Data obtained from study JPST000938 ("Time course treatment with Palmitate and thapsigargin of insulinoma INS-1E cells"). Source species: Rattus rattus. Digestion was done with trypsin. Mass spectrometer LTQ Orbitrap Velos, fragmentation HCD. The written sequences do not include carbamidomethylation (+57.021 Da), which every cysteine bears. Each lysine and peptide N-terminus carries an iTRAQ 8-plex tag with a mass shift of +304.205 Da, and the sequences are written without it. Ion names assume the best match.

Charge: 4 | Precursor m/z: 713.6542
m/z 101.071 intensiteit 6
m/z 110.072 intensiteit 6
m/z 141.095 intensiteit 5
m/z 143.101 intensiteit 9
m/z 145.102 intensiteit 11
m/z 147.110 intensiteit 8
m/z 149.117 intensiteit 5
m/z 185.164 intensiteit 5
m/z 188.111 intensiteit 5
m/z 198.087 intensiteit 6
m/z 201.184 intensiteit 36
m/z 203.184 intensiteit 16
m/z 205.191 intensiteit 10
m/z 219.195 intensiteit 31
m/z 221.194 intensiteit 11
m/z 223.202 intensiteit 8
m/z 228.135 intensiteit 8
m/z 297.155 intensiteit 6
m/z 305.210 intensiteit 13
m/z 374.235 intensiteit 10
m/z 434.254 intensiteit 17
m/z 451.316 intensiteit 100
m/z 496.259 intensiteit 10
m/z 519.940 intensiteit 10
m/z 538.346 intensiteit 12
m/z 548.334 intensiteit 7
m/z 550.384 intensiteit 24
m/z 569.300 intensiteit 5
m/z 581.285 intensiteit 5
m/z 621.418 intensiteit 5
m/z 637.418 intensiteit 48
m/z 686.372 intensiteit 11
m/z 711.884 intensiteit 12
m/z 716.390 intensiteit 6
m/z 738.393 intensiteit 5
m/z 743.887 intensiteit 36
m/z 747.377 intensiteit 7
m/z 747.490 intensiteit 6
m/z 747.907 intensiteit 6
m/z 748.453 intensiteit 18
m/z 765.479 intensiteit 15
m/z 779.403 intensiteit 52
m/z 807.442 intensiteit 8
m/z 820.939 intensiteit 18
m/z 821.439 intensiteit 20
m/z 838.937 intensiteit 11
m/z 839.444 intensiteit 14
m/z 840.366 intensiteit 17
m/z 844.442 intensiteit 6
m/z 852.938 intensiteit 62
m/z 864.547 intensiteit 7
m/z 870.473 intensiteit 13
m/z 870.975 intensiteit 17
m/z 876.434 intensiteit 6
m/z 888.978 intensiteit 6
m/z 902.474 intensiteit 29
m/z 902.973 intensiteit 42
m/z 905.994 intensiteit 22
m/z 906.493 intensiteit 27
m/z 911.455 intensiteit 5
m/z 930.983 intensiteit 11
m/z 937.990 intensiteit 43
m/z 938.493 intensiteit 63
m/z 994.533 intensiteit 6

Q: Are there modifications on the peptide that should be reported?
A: Yes, the peptide has oxidation on M2.

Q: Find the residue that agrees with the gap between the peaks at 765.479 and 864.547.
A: The gap equals 99.068 and corresponds to valine (V), which has a residue mass of 99.068.

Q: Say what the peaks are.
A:
451.316,y1
550.384,y2
637.418,y3
765.479,y4
864.547,y5
434.254,b1
581.285,b2
840.366,b5
686.372,b7(2+)
743.887,b8(2+)
779.403,b9(2+)
852.938,b10(2+)
902.474,b11(2+)
937.990,b12(2+)
994.533,b13(2+)
748.453,y4-NH3
374.235,y4-H2O(2+)
228.135,VQ internal
548.334,KD internal
101.071,imm. Q
305.210,intact tag
902.973,b11(2+) iso1
938.493,b12(2+) iso1

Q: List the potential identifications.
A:
1. EM(ox)SGDVKDAFVAIVQSVK - 0.99

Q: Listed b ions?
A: b1, b2, b5, b7, b8, b9, b10, b11, b12 and b13.

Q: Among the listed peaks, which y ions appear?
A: y1, y2, y3, y4 and y5.